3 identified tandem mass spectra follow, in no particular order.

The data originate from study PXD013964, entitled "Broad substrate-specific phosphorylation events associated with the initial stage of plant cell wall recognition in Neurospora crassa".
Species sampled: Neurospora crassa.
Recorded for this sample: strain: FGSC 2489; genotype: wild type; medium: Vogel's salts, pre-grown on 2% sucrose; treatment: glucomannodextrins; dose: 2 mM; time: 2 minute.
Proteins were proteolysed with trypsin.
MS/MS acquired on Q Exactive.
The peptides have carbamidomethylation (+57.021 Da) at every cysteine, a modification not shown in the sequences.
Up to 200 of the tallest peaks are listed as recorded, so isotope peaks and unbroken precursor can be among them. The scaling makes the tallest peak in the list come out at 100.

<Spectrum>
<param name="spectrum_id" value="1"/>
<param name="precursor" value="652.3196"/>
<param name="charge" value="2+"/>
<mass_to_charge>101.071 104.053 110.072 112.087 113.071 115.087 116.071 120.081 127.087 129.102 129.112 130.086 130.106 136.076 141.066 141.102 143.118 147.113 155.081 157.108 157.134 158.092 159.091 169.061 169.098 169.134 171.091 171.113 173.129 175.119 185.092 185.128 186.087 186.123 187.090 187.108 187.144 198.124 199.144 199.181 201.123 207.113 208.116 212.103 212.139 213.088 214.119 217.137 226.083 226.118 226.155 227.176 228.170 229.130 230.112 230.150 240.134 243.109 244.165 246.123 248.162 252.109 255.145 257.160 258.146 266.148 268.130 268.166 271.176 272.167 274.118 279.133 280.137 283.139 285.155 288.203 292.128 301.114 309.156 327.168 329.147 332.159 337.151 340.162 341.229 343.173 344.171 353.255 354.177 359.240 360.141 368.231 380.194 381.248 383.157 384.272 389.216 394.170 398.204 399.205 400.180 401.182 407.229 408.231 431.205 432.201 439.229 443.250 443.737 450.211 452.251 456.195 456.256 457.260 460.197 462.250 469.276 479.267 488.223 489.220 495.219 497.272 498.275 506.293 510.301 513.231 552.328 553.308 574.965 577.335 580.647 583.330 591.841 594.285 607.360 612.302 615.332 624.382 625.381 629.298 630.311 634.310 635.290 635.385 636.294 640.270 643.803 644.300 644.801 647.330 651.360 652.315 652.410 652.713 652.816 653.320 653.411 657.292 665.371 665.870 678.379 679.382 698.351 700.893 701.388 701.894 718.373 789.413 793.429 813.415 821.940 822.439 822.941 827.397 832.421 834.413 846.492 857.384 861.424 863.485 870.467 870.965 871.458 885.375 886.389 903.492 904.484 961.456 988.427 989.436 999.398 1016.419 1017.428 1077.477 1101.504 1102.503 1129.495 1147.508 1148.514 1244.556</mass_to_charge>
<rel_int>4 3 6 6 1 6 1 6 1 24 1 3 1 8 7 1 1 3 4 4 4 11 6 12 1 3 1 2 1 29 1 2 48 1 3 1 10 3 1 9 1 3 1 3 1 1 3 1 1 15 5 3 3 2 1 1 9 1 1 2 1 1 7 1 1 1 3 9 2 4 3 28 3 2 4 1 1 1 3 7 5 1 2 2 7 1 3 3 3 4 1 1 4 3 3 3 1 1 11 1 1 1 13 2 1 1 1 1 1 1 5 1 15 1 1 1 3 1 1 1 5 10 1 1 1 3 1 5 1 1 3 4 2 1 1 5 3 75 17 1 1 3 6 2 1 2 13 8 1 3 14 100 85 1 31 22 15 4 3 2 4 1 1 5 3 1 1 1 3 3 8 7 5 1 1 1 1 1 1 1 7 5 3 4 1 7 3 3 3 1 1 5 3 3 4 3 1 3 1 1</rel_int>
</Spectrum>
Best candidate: RGEENAPMMLR 90%
Modified residues: none | Share of listed intensity explained: 12% | Cleavages seen: 8 of 10 | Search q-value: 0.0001
What each peak is: imm(M) (104.053), imm(R-NH3) (112.087), a1 (129.112), y1-H2O (157.108), y1-NH3 (158.092), y1 (175.119), y2-NH3 (271.176), y2 (288.203), b6++ (329.147), b3 (343.173), a6 (629.298), y5-NH3 (630.311), b6-NH3 (640.270), p-NH3++ (643.803), p-NH3++ isotope (644.300), p-NH3++ 2nd isotope (644.801), y5 (647.330), b6 (657.292), y6 (718.373), y7 (832.421), a8 (857.384), b8 (885.375), y8 (961.456), a9 (988.427), a9 isotope (989.436), b9-NH3 (999.398), b9 (1016.419), b9 isotope (1017.428), a10 (1101.504), a10 isotope (1102.503), b10 (1129.495), y10 (1147.508), y10 isotope (1148.514)

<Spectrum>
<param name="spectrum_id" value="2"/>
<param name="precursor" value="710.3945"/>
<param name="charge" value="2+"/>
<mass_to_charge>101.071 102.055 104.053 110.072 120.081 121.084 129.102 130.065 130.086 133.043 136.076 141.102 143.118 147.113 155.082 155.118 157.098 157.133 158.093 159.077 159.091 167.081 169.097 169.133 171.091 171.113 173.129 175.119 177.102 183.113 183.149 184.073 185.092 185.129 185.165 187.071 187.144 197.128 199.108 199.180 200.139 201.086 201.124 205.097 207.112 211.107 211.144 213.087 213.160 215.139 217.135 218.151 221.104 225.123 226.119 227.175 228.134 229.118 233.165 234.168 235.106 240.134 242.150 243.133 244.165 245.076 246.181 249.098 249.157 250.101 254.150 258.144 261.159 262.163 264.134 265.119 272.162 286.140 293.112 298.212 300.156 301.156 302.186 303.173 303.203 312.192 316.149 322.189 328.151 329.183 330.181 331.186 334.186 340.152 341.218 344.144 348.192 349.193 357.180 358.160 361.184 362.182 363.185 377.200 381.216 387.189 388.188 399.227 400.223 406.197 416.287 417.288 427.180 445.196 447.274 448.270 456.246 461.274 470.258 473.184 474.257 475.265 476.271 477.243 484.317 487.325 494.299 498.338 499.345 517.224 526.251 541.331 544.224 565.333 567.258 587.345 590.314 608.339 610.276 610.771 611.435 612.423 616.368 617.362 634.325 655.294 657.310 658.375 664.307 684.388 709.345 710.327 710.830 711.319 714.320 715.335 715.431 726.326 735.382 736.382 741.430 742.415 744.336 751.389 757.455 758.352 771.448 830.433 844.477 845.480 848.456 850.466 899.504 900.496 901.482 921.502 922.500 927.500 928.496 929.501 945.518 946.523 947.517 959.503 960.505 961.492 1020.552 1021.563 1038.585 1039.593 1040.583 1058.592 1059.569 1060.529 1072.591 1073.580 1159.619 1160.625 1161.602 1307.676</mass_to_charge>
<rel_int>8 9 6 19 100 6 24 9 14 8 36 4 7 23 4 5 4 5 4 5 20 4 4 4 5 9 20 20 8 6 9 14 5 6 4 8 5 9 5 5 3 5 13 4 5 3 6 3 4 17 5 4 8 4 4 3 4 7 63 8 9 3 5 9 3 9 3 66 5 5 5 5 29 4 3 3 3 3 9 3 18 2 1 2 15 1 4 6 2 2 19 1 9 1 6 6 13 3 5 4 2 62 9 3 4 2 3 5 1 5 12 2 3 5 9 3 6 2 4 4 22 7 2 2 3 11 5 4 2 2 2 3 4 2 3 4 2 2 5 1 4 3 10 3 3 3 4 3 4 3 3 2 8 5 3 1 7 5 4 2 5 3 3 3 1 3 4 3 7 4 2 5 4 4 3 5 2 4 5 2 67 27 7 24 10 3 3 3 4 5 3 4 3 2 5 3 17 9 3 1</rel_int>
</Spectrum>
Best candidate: IFSIDEVEALGVK 99%
Modified residues: none | Share of listed intensity explained: 33% | Cleavages seen: 11 of 12 | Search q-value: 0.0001
What each peak is: imm(E) (102.055), imm(F) (120.081), imm(F) isotope (121.084), y1-H2O (129.102), y1-NH3 (130.086), y1 (147.113), a2 (233.165), a2 isotope (234.168), ALG internal (242.150), y2 (246.181), b2 (261.159), b2 isotope (262.163), VEA internal (300.156), VEA internal isotope (301.156), y3 (303.203), SID internal (316.149), b3-H2O (330.181), b3-H2O isotope (331.186), IDE-H2O internal (340.152), ALGV internal (341.218), DEV internal (344.144), b3 (348.192), b3 isotope (349.193), IDE internal (358.160), y4 (416.287), y4 isotope (417.288), SIDE internal (445.196), b4 (461.274), y5 (487.325), y6 (616.368), y7 (715.431), y8 (844.477), y8 isotope (845.480), y9 (959.503), y9 isotope (960.505), y10 (1072.591), y11 (1159.619), y11 isotope (1160.625)

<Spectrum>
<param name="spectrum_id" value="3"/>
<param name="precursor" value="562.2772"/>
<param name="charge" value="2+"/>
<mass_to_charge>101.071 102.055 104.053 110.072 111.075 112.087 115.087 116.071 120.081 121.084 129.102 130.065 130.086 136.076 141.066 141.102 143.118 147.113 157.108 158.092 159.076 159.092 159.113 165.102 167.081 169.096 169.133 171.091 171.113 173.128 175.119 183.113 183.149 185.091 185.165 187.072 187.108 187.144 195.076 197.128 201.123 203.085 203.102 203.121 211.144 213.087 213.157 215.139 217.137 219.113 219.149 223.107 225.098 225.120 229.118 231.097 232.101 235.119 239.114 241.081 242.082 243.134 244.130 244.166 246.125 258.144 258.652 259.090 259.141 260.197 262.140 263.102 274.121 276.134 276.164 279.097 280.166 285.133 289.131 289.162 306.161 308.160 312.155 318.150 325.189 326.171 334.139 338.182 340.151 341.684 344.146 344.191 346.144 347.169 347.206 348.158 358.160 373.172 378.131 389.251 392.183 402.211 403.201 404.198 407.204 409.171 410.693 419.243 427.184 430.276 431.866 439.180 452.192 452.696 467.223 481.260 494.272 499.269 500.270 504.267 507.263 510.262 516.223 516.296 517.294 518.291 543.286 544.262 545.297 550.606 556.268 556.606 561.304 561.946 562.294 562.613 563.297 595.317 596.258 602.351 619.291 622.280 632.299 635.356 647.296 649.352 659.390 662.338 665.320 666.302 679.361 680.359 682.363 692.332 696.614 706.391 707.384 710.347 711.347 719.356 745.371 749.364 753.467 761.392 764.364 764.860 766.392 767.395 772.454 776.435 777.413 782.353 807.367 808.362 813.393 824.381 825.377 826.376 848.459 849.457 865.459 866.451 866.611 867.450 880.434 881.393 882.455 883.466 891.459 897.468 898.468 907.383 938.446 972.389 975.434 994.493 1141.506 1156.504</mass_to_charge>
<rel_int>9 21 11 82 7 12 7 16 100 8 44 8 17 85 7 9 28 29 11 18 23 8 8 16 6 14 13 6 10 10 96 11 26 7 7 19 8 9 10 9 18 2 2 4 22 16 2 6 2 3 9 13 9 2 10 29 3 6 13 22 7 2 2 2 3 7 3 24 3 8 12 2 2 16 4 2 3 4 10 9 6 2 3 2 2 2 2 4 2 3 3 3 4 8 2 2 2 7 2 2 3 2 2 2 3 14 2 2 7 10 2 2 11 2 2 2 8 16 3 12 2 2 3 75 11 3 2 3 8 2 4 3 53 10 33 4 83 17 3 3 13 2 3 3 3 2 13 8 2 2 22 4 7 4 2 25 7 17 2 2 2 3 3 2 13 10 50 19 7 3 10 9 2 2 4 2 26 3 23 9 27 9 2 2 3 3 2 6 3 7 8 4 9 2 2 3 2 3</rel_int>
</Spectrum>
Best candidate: EEVSYPIMR 99%
Modified residues: none | Share of listed intensity explained: 29% | Cleavages seen: 8 of 8 | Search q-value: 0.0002
What each peak is: a1 (102.055), imm(M) (104.053), imm(R-NH3) (112.087), imm(Y) (136.076), y1-H2O (157.108), y1-NH3 (158.092), y1 (175.119), a2 (231.097), a2 isotope (232.101), b2-H2O (241.081), b2-H2O isotope (242.082), y4++ (258.652), b2 (259.090), y2-NH3 (289.131), y2 (306.161), b3-H2O (340.151), SYP internal (348.158), b3 (358.160), y3 (419.243), b4-H2O (427.184), y4-NH3 (499.269), y4-NH3 isotope (500.270), y4 (516.296), y5-NH3 (662.338), y5 (679.361), y5 isotope (680.359), y6-NH3 (749.364), y6 (766.392), y6 isotope (767.395), y7 (865.459), y8 (994.493)